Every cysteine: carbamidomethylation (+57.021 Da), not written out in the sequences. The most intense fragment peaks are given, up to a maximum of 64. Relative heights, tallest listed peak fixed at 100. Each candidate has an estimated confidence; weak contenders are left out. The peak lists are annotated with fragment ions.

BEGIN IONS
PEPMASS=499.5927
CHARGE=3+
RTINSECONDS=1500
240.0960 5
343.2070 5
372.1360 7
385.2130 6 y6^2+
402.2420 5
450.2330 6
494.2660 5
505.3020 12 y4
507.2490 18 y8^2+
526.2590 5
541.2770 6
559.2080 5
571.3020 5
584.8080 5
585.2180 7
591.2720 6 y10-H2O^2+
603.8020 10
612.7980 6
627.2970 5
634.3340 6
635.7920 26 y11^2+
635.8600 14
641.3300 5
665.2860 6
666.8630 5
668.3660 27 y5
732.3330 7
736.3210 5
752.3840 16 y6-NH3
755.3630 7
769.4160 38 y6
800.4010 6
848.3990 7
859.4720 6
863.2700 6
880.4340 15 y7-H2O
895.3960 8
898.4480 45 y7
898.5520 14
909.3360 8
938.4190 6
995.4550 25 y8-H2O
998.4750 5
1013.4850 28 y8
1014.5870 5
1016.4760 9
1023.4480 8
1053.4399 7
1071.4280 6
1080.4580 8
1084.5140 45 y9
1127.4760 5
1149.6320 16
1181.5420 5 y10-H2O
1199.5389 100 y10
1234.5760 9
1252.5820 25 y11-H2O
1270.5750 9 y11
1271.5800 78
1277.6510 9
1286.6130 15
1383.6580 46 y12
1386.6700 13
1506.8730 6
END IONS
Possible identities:
#1 LIADADETYRTTK | very high
Theoretical neutral mass: 1495.7518 Da | Mass error: +3.0 ppm | Intensity explained: 55% | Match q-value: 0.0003

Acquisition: Digestion was done with trypsin. Acquisition was done on timsTOF Pro.